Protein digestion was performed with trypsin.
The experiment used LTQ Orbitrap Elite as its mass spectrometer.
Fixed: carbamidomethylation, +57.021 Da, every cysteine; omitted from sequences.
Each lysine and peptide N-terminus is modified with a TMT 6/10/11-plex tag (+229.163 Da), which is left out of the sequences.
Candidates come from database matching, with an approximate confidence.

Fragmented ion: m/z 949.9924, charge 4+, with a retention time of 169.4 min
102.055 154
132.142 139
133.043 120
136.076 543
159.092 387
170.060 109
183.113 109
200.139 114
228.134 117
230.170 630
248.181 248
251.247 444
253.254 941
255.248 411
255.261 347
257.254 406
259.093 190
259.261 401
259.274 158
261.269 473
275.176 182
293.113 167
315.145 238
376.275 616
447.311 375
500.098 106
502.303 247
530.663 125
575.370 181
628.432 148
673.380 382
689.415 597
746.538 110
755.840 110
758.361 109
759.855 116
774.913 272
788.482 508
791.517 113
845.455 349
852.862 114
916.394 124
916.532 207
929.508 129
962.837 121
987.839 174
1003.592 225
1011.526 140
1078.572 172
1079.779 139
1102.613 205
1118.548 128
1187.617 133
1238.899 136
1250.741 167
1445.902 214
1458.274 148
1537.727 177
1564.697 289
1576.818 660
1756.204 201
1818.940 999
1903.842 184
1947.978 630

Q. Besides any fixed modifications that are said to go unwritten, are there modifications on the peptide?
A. Nope.

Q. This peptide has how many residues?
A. It contains 26 residues.

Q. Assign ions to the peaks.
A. y_1 at 376.275, y_2 at 447.311, y_3 at 575.370, y_4 at 689.415, y_5 at 788.482, y_6 at 916.532, y_7 at 1102.613, b_3 at 791.517, b_5 at 1003.592, b_5²⁺ at 502.303, b_8²⁺ at 673.380, b_10 at 1576.818, b_11²⁺ at 845.455, b_12 at 1818.940, b_13 at 1947.978, internal QV-CO at 200.139, internal QV at 228.134, internal EE at 259.093, internal EY at 293.113, internal WQ at 315.145, imm(E) at 102.055, imm(C(cam)) at 133.043, imm(Y) at 136.076, imm(W) at 159.092, intact tag at 230.170

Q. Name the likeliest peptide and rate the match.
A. GFKPDQVDACIEEYEELNVWQVNQAK (firm)

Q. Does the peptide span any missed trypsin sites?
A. Zero missed sites.

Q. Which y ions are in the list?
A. y1, y2, y3, y4, y5, y6 and y7.

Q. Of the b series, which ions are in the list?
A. b3, b5, b8, b10, b11, b12 and b13.